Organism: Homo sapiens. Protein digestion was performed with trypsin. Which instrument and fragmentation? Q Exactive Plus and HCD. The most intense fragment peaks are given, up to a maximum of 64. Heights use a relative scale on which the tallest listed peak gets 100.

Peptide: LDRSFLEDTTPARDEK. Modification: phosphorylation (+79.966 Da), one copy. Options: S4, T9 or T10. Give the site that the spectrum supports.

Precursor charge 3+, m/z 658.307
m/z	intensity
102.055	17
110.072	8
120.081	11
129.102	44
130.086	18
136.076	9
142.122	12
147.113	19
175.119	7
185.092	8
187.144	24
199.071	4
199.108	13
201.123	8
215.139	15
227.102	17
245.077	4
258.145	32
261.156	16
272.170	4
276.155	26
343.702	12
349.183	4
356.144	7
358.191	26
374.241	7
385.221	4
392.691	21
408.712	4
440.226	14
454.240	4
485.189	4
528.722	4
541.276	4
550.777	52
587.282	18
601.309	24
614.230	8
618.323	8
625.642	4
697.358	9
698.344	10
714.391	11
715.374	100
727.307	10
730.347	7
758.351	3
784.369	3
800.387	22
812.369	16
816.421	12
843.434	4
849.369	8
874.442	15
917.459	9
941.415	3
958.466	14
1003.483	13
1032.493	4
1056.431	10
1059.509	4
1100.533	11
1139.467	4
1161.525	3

Placement on S4 fits b6 at 812.369, y8 at 917.459 and b8 at 1056.431; placement on T9 does not. Modification at S4 explains b6 at 812.369, y7 at 816.421 and b8 at 1056.431; modification at T10 does not. The modified site is S4, giving LDRS(+79.97)FLEDTTPARDEK.

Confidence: very strong, 99%
Marked peaks:
102.055	E immonium
120.081	F immonium
129.102	y1-H2O
130.086	y1-NH3
147.113	y1
199.108	int(TP)
201.123	a2
245.077	int(ED)
258.145	y2-H2O
276.155	y2
349.183	y6-H2O^2
358.191	y6^2
385.221	b3
408.712	y7^2
440.226	int(PARD)
454.240	b4-H3PO4
528.722	b8^2
601.309	b5-H3PO4
618.323	y5
625.642	prec-H3PO4^3
697.358	y6-H2O
698.344	y6-NH3
714.391	b6-H3PO4
715.374	y6
800.387	b14-H3PO4^2
812.369	b6
816.421	y7
843.434	b7-H3PO4
849.369	b14^2
917.459	y8
941.415	b7
958.466	b8-H3PO4
1032.493	y9
1056.431	b8
1059.509	b9-H3PO4
1139.467	b9-H2O
1161.525	y10